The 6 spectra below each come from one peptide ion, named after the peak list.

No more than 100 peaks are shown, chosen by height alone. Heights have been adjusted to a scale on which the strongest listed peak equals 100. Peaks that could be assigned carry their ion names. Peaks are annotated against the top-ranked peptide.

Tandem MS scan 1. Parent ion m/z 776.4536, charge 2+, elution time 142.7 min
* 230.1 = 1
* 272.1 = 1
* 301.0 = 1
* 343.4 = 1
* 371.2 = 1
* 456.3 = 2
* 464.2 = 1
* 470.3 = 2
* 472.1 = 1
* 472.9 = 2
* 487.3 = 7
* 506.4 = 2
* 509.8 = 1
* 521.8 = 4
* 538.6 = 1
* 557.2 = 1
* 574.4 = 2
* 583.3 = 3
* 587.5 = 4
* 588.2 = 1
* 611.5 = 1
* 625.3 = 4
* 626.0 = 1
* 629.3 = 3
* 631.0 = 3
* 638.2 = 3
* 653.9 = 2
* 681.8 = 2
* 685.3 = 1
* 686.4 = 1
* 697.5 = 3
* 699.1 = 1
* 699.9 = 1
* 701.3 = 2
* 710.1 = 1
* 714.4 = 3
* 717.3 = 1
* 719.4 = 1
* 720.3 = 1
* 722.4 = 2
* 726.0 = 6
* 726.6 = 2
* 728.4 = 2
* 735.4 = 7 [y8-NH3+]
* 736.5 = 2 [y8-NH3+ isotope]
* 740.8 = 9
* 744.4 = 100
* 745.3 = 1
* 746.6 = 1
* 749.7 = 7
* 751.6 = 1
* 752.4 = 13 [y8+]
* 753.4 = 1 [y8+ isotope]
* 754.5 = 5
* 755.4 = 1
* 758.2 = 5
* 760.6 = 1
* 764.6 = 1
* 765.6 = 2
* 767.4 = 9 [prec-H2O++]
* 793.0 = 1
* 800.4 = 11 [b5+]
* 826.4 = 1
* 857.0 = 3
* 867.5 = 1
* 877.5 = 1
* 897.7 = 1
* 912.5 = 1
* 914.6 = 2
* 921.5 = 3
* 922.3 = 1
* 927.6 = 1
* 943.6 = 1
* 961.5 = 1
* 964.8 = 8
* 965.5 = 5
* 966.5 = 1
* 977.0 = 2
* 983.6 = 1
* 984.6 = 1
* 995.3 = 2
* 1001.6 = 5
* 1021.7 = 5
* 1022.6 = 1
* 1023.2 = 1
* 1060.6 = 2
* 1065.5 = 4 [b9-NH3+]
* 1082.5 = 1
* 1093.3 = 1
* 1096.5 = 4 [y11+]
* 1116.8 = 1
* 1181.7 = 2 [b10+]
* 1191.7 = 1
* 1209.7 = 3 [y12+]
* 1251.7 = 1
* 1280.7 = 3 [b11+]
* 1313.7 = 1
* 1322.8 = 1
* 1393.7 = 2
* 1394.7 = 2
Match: (tmt)-LLTQDGGPAVVPR
Confidence: 99%
Monoisotopic mass: 1550.8983 Da
From protein: Iron-sulfur cluster assembly factor IBA57, mitochondrial (Iba57, D4ADG2)
Residues the ladder does not order: T3-D5, G6-V10, P12-R13

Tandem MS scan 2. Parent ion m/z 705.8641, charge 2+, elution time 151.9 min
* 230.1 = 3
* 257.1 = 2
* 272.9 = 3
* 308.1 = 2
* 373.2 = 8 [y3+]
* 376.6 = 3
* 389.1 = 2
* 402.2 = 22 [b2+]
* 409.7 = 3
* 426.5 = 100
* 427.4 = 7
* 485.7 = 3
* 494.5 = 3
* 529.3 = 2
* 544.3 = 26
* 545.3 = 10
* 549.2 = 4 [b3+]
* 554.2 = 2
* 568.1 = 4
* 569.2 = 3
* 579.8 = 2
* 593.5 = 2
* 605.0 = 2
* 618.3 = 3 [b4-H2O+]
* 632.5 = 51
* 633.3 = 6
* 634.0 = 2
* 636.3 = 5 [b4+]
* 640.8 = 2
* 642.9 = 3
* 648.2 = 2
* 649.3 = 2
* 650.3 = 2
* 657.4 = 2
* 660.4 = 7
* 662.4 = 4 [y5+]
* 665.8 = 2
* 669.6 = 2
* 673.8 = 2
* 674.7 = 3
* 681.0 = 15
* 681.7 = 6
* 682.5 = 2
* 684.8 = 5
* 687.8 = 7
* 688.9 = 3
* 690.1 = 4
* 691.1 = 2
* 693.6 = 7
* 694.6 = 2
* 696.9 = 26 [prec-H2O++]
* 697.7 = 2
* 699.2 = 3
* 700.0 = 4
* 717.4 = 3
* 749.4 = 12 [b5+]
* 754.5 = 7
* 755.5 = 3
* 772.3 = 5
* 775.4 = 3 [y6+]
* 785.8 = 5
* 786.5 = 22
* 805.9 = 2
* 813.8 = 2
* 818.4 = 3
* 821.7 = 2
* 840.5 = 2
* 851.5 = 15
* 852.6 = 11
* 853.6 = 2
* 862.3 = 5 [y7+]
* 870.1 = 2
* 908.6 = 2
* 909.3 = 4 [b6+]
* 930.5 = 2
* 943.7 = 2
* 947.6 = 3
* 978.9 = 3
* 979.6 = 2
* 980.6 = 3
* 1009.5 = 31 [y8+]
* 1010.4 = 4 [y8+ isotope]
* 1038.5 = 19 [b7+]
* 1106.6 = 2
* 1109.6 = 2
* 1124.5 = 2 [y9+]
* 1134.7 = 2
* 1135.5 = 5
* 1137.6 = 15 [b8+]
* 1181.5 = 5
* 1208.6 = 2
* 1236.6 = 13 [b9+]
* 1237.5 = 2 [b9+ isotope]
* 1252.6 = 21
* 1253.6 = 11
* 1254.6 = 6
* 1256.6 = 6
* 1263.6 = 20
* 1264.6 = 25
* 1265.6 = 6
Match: (tmt)-GDFSLC(cam)EVVR
Confidence: 99%
Monoisotopic mass: 1409.7176 Da
From protein: Threonine synthase-like 2 (Thnsl2, Q5M7T9)
Residues the ladder does not order: none

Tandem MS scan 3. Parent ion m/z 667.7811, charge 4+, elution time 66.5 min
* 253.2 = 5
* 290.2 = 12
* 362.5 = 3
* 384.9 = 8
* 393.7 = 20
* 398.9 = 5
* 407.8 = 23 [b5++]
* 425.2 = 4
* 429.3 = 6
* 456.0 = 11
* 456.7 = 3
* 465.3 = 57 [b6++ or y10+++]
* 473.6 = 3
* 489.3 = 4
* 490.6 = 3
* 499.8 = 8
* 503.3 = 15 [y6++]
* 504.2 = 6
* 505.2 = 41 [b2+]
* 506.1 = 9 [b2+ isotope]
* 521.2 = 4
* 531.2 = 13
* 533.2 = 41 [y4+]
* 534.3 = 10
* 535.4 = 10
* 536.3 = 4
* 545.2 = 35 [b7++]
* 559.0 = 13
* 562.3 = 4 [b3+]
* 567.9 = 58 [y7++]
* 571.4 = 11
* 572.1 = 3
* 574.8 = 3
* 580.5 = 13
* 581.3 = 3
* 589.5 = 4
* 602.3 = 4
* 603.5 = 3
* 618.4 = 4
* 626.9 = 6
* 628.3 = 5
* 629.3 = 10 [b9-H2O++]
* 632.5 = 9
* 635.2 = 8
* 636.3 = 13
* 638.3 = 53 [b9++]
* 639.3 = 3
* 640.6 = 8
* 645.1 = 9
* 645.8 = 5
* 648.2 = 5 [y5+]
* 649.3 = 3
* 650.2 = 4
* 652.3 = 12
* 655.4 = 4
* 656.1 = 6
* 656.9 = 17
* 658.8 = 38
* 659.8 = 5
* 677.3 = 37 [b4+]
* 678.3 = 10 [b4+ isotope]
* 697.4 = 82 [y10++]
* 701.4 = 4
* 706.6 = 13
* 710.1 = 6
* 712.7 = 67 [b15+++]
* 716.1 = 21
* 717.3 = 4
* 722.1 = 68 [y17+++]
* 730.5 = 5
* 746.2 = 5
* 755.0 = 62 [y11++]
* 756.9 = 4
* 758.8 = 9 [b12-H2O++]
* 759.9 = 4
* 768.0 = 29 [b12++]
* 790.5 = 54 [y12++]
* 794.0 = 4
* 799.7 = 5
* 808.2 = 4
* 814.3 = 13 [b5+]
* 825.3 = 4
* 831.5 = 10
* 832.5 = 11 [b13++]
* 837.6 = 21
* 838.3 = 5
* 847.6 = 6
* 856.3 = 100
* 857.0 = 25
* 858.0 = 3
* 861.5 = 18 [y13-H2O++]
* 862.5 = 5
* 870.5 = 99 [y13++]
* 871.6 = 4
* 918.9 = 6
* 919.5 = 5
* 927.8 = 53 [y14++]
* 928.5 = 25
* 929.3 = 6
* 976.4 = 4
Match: (tmt)-C(cam)DGDHDC(cam)ADGSDEK(tmt)DC(cam)TPR
Confidence: 99%
Monoisotopic mass: 2667.1001 Da
From protein: Prolow-density lipoprotein receptor-related protein 1 (Lrp1, G3V928)
Residues the ladder does not order: C1-D2, G10-D12, C16-R19

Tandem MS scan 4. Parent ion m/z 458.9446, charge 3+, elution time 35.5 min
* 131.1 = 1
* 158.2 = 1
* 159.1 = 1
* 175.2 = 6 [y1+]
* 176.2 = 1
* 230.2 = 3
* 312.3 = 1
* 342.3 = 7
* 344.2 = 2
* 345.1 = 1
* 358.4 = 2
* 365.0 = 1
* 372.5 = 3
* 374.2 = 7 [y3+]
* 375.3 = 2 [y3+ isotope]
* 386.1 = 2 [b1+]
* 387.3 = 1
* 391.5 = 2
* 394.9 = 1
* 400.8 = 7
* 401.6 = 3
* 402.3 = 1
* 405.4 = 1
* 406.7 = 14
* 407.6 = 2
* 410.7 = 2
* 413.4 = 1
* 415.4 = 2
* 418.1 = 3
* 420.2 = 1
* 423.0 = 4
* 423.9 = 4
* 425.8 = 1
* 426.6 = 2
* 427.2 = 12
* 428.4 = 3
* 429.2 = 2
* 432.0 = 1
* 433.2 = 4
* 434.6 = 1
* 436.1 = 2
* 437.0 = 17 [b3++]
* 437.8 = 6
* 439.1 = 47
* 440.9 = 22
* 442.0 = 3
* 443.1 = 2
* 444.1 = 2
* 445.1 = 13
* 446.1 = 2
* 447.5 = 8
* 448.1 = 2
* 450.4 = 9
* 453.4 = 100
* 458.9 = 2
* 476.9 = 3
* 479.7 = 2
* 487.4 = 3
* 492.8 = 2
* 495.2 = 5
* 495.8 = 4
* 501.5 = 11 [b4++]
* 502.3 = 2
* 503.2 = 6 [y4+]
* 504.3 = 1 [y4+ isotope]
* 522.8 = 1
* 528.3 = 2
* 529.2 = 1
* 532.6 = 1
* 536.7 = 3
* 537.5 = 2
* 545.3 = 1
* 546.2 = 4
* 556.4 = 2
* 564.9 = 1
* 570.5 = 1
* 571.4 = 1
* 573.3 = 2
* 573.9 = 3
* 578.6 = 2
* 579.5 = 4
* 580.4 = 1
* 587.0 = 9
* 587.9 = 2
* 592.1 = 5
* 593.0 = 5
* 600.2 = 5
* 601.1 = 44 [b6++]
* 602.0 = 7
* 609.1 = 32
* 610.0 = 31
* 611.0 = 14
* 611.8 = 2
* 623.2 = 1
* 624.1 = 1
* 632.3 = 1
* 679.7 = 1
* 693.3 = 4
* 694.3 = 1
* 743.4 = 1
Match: (tmt)-RK(tmt)EEAQR
Confidence: 90%
Monoisotopic mass: 1373.8145 Da
From protein: UBX domain-containing protein 4 (Ubxn4, Q5HZY0)
Residues the ladder does not order: K2-E3, A5-Q6

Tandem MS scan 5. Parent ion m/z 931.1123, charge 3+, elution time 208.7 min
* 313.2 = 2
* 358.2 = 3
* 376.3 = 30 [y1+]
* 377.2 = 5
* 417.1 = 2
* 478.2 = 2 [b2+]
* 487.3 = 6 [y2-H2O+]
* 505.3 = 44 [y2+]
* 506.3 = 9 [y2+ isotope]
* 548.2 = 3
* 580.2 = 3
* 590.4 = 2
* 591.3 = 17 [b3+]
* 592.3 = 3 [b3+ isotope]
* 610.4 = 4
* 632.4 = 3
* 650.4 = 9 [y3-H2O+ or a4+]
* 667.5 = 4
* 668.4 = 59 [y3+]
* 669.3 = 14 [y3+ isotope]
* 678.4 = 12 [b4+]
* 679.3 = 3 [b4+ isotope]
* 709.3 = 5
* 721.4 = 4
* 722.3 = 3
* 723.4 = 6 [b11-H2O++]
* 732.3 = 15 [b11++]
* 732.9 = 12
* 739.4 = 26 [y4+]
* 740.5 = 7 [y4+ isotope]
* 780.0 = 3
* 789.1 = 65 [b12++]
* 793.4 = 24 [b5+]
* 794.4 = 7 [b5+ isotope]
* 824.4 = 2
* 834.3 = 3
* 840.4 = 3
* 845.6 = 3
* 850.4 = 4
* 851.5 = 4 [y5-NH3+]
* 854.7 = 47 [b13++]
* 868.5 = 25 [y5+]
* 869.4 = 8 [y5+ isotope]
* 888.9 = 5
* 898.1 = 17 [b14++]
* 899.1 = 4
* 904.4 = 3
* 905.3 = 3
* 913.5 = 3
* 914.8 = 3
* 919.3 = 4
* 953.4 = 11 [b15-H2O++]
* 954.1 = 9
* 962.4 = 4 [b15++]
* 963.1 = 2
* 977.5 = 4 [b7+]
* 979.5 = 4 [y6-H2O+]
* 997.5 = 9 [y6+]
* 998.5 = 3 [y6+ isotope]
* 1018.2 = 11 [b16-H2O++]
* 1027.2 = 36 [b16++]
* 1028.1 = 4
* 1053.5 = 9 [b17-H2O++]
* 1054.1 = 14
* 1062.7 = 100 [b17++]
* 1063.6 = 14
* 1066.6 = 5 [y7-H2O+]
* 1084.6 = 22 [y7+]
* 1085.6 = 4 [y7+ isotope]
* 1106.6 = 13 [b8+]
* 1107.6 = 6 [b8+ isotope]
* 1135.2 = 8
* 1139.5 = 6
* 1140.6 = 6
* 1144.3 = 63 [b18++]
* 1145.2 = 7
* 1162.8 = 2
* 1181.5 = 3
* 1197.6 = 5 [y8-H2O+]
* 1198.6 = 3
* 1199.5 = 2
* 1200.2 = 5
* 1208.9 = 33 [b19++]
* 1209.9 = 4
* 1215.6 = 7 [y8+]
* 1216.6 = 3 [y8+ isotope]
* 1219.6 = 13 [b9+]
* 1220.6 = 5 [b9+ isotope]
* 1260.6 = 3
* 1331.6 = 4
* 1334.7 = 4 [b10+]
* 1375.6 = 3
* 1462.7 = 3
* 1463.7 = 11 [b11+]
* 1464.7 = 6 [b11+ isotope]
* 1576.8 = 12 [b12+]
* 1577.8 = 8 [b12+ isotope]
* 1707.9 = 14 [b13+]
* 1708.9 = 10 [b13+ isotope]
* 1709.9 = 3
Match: (tmt)-M(ox)TLSDPSELDELMSEEAYEK(tmt)
Confidence: 99%
Monoisotopic mass: 2790.3233 Da
Residues the ladder does not order: M1-T2, P6-S7

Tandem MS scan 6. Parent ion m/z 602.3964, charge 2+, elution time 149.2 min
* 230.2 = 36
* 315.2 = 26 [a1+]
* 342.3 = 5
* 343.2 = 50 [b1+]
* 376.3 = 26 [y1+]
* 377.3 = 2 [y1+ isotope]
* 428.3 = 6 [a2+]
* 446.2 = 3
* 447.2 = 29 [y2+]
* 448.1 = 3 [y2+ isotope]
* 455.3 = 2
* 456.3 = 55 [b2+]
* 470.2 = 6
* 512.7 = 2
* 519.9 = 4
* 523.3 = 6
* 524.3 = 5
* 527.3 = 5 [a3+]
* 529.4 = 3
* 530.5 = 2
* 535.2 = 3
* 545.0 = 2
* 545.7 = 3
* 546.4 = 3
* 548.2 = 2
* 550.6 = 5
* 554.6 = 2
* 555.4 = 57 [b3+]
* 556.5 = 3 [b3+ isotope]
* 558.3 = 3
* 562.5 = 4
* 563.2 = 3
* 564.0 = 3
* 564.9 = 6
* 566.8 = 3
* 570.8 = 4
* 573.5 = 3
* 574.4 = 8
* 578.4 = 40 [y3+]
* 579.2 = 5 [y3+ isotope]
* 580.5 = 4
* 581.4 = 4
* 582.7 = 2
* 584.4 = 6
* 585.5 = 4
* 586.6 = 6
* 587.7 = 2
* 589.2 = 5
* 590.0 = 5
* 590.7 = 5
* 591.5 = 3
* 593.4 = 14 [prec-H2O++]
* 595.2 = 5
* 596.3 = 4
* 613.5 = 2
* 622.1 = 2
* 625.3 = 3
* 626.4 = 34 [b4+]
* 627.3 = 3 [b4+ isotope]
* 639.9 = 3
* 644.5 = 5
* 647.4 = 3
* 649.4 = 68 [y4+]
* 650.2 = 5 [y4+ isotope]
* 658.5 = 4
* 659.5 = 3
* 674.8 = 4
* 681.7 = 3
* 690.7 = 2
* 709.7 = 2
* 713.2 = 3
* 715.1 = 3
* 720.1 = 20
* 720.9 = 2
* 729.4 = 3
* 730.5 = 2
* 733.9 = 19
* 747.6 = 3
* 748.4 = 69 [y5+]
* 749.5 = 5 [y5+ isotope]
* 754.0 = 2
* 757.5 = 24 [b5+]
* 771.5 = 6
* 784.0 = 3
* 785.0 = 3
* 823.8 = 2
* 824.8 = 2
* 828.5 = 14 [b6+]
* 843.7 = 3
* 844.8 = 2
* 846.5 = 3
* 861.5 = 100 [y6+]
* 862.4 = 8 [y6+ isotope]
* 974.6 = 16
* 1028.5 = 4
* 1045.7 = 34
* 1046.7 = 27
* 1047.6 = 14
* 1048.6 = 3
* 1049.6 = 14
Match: (tmt)-IIVAMAK(tmt)
Confidence: 98%
Monoisotopic mass: 1202.7826 Da
From protein: Enoyl-CoA hydratase, mitochondrial (Echs1, P14604)
Residues the ladder does not order: none

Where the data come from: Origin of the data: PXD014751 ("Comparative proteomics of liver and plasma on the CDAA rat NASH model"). Sample source (organism): Rattus norvegicus. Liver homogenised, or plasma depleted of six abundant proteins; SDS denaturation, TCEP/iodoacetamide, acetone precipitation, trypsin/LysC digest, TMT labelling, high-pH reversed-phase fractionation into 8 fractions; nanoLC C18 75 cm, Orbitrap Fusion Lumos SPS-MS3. Sample conditions: strain: Han Wistar (RjHan:WI); time: 12 weeks on diet; diet: CDAA and CSAA animals mixed in one TMT plex. Digestion was done with trypsin. The mass spectrometer used was Orbitrap Fusion Lumos, with CID as the fragmentation method. Expect fragment mass errors of up to 0.5 m/z.